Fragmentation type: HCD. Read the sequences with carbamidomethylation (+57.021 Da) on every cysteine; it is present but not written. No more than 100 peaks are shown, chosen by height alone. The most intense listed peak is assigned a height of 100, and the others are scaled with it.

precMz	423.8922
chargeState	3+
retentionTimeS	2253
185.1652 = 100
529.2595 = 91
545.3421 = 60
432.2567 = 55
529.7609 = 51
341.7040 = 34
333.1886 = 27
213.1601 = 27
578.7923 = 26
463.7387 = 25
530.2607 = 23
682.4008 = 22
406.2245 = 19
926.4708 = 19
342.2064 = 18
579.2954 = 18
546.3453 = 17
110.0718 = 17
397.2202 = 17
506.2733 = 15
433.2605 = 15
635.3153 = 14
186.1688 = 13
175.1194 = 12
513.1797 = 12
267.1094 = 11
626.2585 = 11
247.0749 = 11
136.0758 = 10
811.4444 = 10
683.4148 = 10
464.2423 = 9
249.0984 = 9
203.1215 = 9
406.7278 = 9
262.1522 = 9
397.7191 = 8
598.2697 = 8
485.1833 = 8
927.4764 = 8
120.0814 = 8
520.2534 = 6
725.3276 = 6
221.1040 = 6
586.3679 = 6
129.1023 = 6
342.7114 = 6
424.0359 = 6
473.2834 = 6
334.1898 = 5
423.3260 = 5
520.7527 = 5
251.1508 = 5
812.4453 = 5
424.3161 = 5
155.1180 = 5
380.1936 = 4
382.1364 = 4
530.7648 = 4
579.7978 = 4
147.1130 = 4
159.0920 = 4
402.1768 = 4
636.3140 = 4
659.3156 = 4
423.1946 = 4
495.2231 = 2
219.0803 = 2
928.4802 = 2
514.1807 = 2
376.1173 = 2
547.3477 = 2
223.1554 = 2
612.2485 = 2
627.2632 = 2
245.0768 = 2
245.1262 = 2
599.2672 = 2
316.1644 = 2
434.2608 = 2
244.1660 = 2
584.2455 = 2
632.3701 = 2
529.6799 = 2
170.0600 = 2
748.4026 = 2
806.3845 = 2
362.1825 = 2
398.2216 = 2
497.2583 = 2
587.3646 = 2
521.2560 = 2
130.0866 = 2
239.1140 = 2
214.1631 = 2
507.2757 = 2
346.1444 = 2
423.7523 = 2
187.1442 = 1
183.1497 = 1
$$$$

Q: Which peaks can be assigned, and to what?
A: y1+ at 175.1194, y2+ at 262.1522, y3+ at 333.1886, y4+ at 432.2567, y5+ at 545.3421, y6+ at 682.4008, y6++ at 341.7040, y7+ at 811.4444, y7++ at 406.2245, y8+ at 926.4708, y8++ at 463.7387, y9++ at 529.2595, y10++ at 578.7923, b2+ at 213.1601, b6+ at 725.3276, y2-NH3+ at 245.1262, y3-NH3+ at 316.1644, y7-H2O++ at 397.2202, y9-H2O++ at 520.2534, a2+ at 185.1652, MD-CO internal at 219.0803, HL-CO internal at 223.1554, EH-CO internal at 239.1140, DE internal at 245.0768, MD internal at 247.0749, EH-H2O internal at 249.0984, HL internal at 251.1508, EH internal at 267.1094, VMD internal at 346.1444, EHL-H2O internal at 362.1825, MDE internal at 376.1173, EHL internal at 380.1936, DEH internal at 382.1364, DEHL internal at 495.2231, MDEH internal at 513.1797, imm(H) at 110.0718, a2+ isotope at 186.1688, b2+ isotope at 214.1631, y3+ isotope at 334.1898, y6++ isotope at 342.2064, y6++ 2nd isotope at 342.7114, y7-H2O++ isotope at 397.7191, y7-H2O++ 2nd isotope at 398.2216, y7++ isotope at 406.7278, y4+ isotope at 433.2605, y4+ 2nd isotope at 434.2608, y8++ isotope at 464.2423, MDEH internal isotope at 514.1807, y9-H2O++ isotope at 520.7527, y9-H2O++ 2nd isotope at 521.2560, y9++ isotope at 529.7609, y9++ 2nd isotope at 530.2607, y9++ 3rd isotope at 530.7648, y5+ isotope at 546.3453, y5+ 2nd isotope at 547.3477, y10++ isotope at 579.2954, y10++ 2nd isotope at 579.7978, y7+ isotope at 812.4453, y8+ isotope at 927.4764, y8+ 2nd isotope at 928.4802

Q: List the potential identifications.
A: LVMDEHLVASR
Confidence in the match: very strong, 99%

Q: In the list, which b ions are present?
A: b2 and b6.

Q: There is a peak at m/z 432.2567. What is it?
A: Ion: y4+. m/z: 432.2567. Corresponds to the last 4 residues (VASR), charge 1+.